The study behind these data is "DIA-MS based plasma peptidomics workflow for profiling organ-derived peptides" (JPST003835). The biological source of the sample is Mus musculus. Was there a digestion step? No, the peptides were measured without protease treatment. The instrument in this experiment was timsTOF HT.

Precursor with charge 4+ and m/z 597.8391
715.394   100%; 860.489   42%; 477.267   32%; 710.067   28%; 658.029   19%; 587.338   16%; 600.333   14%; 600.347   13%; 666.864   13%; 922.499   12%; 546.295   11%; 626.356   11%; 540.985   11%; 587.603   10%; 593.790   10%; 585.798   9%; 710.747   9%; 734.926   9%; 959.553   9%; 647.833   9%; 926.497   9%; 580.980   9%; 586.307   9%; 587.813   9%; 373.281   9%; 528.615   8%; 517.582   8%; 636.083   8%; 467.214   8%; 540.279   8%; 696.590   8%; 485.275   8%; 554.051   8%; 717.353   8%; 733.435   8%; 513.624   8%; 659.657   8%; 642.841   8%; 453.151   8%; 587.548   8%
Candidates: {"FIGVKSVEVPEELQVHSHLLK": "90%"}
PTMs: none; Explained intensity: 48%; Bonds covered: 7 of 20; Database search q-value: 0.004; Species: Mus musculus; Neutral mass: 2387.327 Da; Order taken from the database: F1-I2, G3-V4, S6-E8, E11-H18, L19-K21
Identified fragments: 373.28 is y3+, 666.86 is y11++, 715.39 is y12++, 477.27 is y12+++, 922.50 is y16++, 658.03 is y17+++, 710.07 is y19+++, 860.49 is b8+, 959.55 is b9+